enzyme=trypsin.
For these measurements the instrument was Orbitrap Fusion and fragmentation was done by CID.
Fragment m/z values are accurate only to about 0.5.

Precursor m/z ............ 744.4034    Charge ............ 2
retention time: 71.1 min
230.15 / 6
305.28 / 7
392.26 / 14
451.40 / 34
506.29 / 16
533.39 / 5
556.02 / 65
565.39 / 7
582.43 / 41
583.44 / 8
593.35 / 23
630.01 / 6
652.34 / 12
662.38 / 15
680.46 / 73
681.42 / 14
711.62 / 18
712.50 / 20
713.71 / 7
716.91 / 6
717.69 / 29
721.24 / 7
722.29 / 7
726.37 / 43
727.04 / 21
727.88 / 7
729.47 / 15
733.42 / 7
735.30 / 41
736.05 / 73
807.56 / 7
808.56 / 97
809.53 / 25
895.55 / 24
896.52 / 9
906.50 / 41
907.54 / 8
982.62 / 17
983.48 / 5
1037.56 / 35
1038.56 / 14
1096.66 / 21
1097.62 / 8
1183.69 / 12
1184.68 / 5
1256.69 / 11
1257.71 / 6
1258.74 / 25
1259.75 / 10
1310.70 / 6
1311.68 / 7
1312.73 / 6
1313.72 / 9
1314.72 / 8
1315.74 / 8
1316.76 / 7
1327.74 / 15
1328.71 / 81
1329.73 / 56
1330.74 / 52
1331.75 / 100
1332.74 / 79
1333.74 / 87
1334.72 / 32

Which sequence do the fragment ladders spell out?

Given a precursor m/z of 744.4034 and a charge of 2+, the neutral mass equals 1486.792 Da.

From a start of water plus a proton (19.018), the y ions read from the C-terminal end:
y1 451.40: +432.38 = K(+304.21)
y2 582.43: +131.03 = M
y3 711.62: +129.19 = E
y4 808.56: +96.94 = P
y5 895.55: +86.99 = S
y6 982.62: +87.07 = S
y7 1096.66: +114.04 = N
What is left from the last y ion to MH+: 391.14 = S with the terminal +304.21

b series, N-terminal residue first, counted from a proton (1.007):
b1 392.26: +391.25 = S with the terminal +304.21
b2 506.29: +114.03 = N
b3 593.35: +87.06 = S
b4 680.46: +87.11 = S
b6 906.50: +226.04 = possibly E + P, or L/I + L/I (order not shown)
b7 1037.56: +131.06 = M
From the last b ion to the whole peptide (MH+ - H2O): 432.23 = K(+304.21)

Matched to [TMTpro]-SNSSPEMK[TMTpro], 1486.795 Da calc.

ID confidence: very high
Peak labels:
808.56 y4
680.46 b4
735.30 parent-H2O^2
582.43 y2
906.50 b6
1037.56 b7
451.40 y1
809.53 y4+i
895.55 y5
593.35 b3
1096.66 y7
711.62 y3
982.62 y6
506.29 b2
662.38 b4-H2O
392.26 b1
681.42 b4+i
1038.56 b7+i
896.52 y5+i
907.54 b6+i
583.44 y2+i
1097.62 y7+i
983.48 y6+i